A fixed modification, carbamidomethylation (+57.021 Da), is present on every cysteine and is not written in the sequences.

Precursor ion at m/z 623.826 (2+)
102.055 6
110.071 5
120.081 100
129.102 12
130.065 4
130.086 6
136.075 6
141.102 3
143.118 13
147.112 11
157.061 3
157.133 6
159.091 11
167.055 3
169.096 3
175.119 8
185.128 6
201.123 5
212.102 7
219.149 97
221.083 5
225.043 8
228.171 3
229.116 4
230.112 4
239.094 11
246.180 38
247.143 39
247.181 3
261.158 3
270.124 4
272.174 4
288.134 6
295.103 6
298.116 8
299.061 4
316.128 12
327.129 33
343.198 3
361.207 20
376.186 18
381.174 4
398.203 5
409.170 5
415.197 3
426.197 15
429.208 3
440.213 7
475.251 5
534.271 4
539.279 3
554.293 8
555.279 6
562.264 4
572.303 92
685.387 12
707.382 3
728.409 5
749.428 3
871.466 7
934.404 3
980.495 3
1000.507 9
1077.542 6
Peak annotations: {"102.06": "imm E", "120.08": "imm F", "129.10": "y1-H2O", "130.09": "y1-NH3", "147.11": "y1", "159.09": "imm W", "201.12": "internal VE-CO", "212.10": "internal PN", "219.15": "a2", "228.17": "y2-H2O", "229.12": "internal VE", "246.18": "y2", "247.14": "b2", "288.13": "internal EW-CO", "298.12": "internal EW-H2O", "316.13": "internal EW", "327.13": "internal PNN[+0.9840]", "343.20": "y6++", "361.21": "y3", "376.19": "b3", "415.20": "internal VEW", "426.20": "internal PNN[+0.9840]V", "440.21": "internal IPNN[+0.9840]", "475.25": "y4", "534.27": "a4", "555.28": "y5-NH3", "562.26": "b4", "572.30": "y5", "685.39": "y6", "871.47": "y7", "1000.51": "y8"}
Candidate sequences: {"FVEWIPNN[+0.9840]VK": 0.99}
Formula: C60H87N13O16
Precursor neutral mass: 1245.637 Da

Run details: The origin of the sample is Homo sapiens. Sample conditions: run type: fraction series; strain: MHCC97H; material: cells; health: hepatocellular carcinoma; method: Q Exactive, data-dependent LC-MS/MS. Precursors were fragmented using HCD.